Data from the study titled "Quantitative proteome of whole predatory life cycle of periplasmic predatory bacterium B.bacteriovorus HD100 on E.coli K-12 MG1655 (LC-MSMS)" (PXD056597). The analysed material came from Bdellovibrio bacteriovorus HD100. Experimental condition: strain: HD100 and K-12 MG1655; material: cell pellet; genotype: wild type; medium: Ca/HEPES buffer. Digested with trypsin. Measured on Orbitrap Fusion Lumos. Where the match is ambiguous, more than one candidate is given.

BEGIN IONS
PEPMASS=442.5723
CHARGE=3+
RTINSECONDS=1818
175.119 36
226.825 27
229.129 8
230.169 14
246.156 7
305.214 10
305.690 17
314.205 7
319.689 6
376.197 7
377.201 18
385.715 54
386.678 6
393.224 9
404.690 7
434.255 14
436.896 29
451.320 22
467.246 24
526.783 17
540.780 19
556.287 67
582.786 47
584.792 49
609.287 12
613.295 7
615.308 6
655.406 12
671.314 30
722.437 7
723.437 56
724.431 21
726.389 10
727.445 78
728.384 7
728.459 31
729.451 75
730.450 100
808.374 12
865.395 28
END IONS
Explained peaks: 175.119: y1, 229.129: y2-17, 246.156: y2, 305.214: intact tag, 319.689: b3-17(2+), 376.197: y3-17, 377.201: b4-17(2+), 385.715: b4(2+), 393.224: y3, 404.690: y6(2+), 436.896: p-17(3+), 467.246: b5(2+), 540.780: b6(2+), 556.287: y4, 671.314: y5, 808.374: y6, 865.395: y7
Candidate: (tmtpro)-RGHDYFAR
Reliability: 0.99
Modified residues: a TMTpro tag on the N-terminus
Monoisotopic mass: 1324.6961 Da
Error: -0.8 ppm
Bonds covered: 7 of 7
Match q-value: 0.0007
Source protein: ATP synthase gamma chain (atpG, Q6MGM6)
Residues: 121-128
Taxon: Bdellovibrio bacteriovorus
Measured neutral mass: 1324.695 Da